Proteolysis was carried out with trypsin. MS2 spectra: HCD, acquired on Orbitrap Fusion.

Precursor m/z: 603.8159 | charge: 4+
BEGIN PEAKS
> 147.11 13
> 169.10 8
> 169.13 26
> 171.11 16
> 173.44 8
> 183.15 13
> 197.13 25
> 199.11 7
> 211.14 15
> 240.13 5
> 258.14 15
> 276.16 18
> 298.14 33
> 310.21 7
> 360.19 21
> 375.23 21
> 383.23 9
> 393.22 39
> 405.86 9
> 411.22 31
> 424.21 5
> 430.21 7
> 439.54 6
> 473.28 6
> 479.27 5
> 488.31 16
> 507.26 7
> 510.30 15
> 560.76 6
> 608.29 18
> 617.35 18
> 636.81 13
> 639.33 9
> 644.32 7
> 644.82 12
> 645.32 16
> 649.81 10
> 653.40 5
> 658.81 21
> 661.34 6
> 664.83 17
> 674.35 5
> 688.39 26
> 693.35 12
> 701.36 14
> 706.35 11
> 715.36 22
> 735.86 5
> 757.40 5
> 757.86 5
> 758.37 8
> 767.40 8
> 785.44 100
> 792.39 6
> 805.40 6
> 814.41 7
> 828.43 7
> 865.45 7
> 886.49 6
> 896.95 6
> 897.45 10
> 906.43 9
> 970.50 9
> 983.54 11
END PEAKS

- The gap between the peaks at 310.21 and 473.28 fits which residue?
  A gap of 163.07 fits tyrosine (Y), residue mass 163.06.

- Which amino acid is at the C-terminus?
  Lysine [K].

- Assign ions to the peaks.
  {"y7": 785.44, "y7^2": 393.22, "int(PAE)": 298.14, "int(PAEI)": 411.22, "int(PV-CO)": 169.13, "y6": 688.39, "int(PV)": 197.13, "b13^2": 715.36, "y3": 375.23, "int(PVY)": 360.19, "y2": 276.16, "y5": 617.35, "b12^2": 664.83, "int(TP-CO)": 171.11, "y4": 488.31, "y2-H2O": 258.14, "b2": 211.14, "int(PAEIV)": 510.30, "y1": 147.11, "a2": 183.15, "y9": 983.54, "b13-H2O^2": 706.35, "y17^2+i": 897.45, "int(PAEIVE)": 639.33, "int(PA)": 169.10, "b3": 310.21, "int(PVYF)": 507.26, "int(PVYFH)": 644.32, "y16^2": 828.43, "int(TP)": 199.11, "b15-H2O^2": 805.40, "y8": 886.49, "b4": 473.28, "y17^2": 896.95, "b6": 757.40}

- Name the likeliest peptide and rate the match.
  LPVYFHGRPGGM[Oxidation]TPTPAEIVEK
Confidence: very high
Other contenders: -

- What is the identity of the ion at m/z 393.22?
  The peak at m/z 393.22 is y7^2: the last 7 residues (PAEIVEK), charge 2+.

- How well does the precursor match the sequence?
  From the calculated m/z, 603.8150, an error of +1.5 ppm follows.